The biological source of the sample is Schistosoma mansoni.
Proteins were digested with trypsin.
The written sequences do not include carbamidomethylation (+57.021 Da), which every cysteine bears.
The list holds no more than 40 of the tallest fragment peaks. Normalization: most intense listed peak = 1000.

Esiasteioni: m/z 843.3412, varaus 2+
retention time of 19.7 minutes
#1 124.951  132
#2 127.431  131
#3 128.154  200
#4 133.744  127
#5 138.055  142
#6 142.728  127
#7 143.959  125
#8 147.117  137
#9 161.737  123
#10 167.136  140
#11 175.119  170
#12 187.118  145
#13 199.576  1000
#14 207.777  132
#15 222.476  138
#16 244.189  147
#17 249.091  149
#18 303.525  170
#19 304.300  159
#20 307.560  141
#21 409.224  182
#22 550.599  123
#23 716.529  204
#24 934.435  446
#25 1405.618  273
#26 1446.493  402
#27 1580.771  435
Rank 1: M[Oxidation]TGDSEDGKNDDVMR
Match probability: 60%
Runners-up: anything else (prob. 40%)
Observed mass: 1684.668 Da
Matched peaks: y1+ (175.119), b2+ (249.091), y8+ (934.435)